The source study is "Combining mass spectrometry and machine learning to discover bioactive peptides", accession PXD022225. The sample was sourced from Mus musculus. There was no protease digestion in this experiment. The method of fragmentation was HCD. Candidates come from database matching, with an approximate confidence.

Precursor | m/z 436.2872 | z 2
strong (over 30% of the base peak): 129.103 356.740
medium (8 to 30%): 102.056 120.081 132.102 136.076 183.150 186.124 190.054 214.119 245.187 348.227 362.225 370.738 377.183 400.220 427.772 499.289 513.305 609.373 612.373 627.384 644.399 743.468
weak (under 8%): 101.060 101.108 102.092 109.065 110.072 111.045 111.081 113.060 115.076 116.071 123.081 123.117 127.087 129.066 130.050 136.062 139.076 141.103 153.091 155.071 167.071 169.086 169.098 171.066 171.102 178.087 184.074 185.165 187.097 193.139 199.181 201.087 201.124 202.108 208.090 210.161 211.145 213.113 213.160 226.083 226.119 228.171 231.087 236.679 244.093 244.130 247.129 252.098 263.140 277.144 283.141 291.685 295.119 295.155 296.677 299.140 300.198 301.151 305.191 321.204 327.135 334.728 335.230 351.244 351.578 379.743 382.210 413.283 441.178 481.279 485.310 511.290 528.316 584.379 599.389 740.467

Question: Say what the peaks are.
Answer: y1 +L = 132.102; y2 +L = 245.187; y4(2+) +KV = 236.679; y6 +GD = 644.399; y7 +V = 743.468; b2 +KV = 228.171; b4 +GD = 400.220; b5 +K = 528.316; b6 +V = 627.384; b7 +L = 740.467; b7(2+) = 370.738; b2-H2O = 210.161; b2-NH3 = 211.145; b4-H2O = 382.210; b5-NH3 = 511.290; b6-H2O = 609.373; b6-H2O(2+) = 305.191; b7-NH3(2+) = 362.225; a1 = 101.108; a6 = 599.389; p-NH3(2+) = 427.772; GDK internal = 301.151

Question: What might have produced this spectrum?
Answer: KVGDKVLL, probability 99%

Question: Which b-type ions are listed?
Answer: b2, b4, b5, b6 and b7.

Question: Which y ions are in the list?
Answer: y1, y2, y4, y6 and y7.

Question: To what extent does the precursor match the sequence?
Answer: m/z (calc) = 436.2842; error = +6.9 ppm.